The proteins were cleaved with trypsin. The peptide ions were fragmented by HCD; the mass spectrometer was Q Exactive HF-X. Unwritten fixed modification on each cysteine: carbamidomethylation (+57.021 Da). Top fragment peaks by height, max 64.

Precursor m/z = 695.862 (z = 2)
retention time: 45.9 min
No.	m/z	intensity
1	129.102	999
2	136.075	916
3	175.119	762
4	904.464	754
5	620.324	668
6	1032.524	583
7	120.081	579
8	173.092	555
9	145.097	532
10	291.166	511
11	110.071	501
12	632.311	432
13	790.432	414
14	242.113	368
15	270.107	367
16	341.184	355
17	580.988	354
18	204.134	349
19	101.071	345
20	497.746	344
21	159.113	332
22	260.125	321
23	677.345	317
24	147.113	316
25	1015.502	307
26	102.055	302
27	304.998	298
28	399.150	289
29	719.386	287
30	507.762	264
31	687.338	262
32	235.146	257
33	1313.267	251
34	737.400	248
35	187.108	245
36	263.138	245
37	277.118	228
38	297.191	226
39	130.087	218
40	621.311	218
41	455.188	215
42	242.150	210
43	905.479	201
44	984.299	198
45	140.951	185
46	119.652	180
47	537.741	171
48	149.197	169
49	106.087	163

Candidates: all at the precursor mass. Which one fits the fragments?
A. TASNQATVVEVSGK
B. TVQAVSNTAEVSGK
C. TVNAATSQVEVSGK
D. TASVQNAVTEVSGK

Choice D, TASVQNAVTEVSGK. Matches (b and y ions) = 5 for A, 3 for B, 3 for C and 10 for D.

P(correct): 99%
Peak identities: 101.071 [immonium Q], 102.055 [immonium E], 129.102 [y1-H2O+], 130.087 [y1-NH3+], 145.097 [a2+], 147.113 [y1+], 173.092 [b2+], 187.108 [y2-NH3+], 204.134 [y2+], 242.113 [b3-H2O+], 260.125 [b3+], 291.166 [y3+], 341.184 [b4-H2O+], 507.762 [y10-H2O++], 620.324 [y6+], 687.338 [precursor-NH3++], 719.386 [y7+], 790.432 [y8+], 904.464 [y9+], 1015.502 [y10-NH3+], 1032.524 [y10+]